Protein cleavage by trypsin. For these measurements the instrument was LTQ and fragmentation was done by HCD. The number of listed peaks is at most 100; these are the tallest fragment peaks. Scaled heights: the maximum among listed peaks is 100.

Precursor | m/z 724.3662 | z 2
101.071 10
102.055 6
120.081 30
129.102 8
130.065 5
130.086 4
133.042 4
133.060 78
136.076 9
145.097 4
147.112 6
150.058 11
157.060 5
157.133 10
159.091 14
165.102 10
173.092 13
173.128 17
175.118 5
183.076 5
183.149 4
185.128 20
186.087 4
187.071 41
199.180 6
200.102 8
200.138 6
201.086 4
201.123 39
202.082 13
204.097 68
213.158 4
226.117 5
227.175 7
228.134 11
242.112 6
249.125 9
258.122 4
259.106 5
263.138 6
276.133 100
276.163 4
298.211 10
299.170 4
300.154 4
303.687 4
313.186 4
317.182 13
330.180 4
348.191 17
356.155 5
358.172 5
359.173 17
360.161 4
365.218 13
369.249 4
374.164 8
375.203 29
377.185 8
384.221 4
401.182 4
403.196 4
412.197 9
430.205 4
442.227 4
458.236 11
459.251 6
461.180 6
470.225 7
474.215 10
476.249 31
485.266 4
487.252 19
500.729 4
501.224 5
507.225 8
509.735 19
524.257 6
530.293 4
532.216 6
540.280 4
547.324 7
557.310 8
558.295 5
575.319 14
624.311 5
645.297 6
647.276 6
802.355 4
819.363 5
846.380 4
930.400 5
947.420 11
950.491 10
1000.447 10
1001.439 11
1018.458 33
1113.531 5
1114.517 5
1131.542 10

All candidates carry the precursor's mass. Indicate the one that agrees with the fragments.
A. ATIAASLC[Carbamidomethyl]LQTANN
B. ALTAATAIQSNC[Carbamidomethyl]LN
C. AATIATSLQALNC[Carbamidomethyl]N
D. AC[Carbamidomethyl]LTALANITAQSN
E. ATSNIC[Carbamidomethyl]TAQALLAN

Answer: E

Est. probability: 0.99
Labelled peaks: 133.06 y1, 204.10 y2, 187.07 y2-NH3, 1018.46 b10, 487.25 b5, 317.18 y3, 173.09 b2, 947.42 b9, 1001.44 b10-NH3, 101.07 immonium Q, 1131.54 b11, 298.21 ALL internal, 1000.45 b10-H2O, 374.16 b4, 470.23 b5-NH3, 647.28 b6, 461.18 C[Carbamidomethyl]TAQ internal, 242.11 b3-H2O, 459.25 a5, 356.16 b4-H2O, 819.36 b8, 1114.52 b11-NH3, 1113.53 b11-H2O, 930.40 b9-NH3, 186.09 y2-H2O, 384.22 AQAL internal, 313.19 QAL internal, 133.04 immonium C(cam), 369.25 ALLA internal, 145.10 a2, 300.15 y3-NH3, 299.17 y3-H2O